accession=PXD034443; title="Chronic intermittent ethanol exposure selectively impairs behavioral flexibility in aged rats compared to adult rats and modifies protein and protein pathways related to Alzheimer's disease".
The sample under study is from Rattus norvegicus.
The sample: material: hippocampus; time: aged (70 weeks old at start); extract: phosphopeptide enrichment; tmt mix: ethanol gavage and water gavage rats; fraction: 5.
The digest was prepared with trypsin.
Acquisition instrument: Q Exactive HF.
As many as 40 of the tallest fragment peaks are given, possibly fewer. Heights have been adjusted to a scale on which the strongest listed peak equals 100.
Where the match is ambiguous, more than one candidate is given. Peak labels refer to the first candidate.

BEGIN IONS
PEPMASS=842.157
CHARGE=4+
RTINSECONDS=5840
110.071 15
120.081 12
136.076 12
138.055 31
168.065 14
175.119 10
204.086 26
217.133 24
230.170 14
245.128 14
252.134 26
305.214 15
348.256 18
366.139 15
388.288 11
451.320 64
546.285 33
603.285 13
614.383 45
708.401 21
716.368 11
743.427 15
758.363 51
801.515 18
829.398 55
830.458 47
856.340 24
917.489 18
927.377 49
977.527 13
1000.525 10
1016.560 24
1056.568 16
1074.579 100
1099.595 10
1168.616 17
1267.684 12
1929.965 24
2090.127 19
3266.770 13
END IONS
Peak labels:
- y(1)+ +K(tmtpro), 451.320
- y(2)+ +Y, 614.383
- y(3)+ +E, 743.427
- y(4)+ +S, 830.458
- y(5)+ +F, 977.527
- y(6)+ +P, 1074.579
- y(9)++ +EEV, 716.368
- y(12)+ +PEK(tmtpro), 2090.127
- b(5)+, 856.340
- b(6)+ +A, 927.377
- y(6)-H2O+, 1056.568
- b(3)-H3PO4+, 546.285
- b(5)-H3PO4+, 758.363
- b(6)-H3PO4+, 829.398
- int PF-CO, 217.133
- int PF, 245.128
- int PEK(tmtpro)EE, 917.489
- int PEK(tmtpro)EEV, 1016.560
- Imm-F, 120.081
- Imm-Y, 136.076
- cleaved tag, 305.214
Candidates, best first:
1. (tmtpro)-DGS(ph)PDAPAT(ph)PEK(tmtpro)EEVPFSEYK(tmtpro) - 99%
Monoisotopic mass: 3364.5975 Da | Explained intensity: 67% | Bonds covered: 10 of 20 | Protein: Microtubule-associated protein 2 (Map2, P15146) | Organism: Rattus norvegicus | Residues the ladder does not order: D1-D5, P7-T9, P10-K12, E13-V15